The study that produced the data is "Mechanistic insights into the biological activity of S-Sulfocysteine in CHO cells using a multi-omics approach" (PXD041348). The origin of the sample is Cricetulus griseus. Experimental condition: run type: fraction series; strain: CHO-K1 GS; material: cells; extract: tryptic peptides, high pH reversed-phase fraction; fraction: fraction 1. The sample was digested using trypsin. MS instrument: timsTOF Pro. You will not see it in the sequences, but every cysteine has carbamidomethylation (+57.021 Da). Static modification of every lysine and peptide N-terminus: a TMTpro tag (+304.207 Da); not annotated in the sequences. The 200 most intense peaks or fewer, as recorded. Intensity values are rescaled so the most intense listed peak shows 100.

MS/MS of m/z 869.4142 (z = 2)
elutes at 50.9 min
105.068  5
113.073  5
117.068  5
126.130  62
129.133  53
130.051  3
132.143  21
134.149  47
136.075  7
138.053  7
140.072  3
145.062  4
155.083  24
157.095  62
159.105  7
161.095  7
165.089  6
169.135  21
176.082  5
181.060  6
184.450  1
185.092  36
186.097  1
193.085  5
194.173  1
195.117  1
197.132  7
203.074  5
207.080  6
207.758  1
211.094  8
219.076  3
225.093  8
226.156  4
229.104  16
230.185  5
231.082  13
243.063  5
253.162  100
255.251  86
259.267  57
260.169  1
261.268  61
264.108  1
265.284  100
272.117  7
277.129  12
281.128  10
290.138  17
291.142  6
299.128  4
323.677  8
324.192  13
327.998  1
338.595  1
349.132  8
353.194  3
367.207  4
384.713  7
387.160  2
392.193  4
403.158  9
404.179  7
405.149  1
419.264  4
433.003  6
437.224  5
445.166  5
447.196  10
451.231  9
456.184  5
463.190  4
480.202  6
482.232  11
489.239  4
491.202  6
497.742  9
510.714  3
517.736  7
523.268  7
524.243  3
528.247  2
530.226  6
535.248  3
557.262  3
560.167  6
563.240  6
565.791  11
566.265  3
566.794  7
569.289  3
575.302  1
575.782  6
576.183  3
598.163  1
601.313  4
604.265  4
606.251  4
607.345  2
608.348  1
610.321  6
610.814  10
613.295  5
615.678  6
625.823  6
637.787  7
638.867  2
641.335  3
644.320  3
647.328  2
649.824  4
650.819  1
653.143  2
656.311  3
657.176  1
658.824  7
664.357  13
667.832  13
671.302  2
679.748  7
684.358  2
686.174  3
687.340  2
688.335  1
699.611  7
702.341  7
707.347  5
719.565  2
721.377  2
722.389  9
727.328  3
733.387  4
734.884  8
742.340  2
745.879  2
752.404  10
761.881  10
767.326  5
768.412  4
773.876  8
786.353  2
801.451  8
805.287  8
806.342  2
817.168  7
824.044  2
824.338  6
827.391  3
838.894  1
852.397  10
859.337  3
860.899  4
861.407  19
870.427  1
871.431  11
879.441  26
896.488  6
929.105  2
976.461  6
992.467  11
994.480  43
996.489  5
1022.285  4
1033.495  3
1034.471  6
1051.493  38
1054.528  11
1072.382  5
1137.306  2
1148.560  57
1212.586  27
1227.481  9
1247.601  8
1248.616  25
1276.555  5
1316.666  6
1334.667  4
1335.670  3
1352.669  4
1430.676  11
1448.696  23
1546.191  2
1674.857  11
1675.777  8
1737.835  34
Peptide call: NSTGSQDGPVSNPSS
Est. probability: 99%
Other contenders: none
Modified residues: only the fixed ones
Chemical formula: C63[13C]7H113N19[15N]2O30
Explained intensity: 28%
Backbone bonds with an ion: 11 of 14
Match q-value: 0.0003
Measured neutral mass: 1736.814 Da
Interpreted peaks: y2+ +SS 193.085, y3+ +P 290.138, y4+ +N 404.179, y5+ +S 491.202, y7+ +PV 687.340, b1+ +N 419.264, b3+ +ST 607.345, b4+ +G 664.357, b6+ +SQ 879.441, b7+ +D 994.480, b8+ +G 1051.493, b9+ +P 1148.560, b10+ +V 1247.601, b11+ +S 1334.667, b12+ +N 1448.696, y8-NH3+ 727.328, b4-NH3+ 647.328, b5-H2O+ 733.387, b7-H2O+ 976.461, b8-H2O+ 1033.495, b8-NH3+ 1034.471, b11-H2O+ 1316.666, b12-H2O+ 1430.676, precursor-NH3++ 860.899, precursor+ 1737.835, reporter 126.130, reporter 129.133, reporter 132.143, reporter 134.149, y3+ 13C 291.142, b3+ 13C 608.348, b11+ 13C 1335.670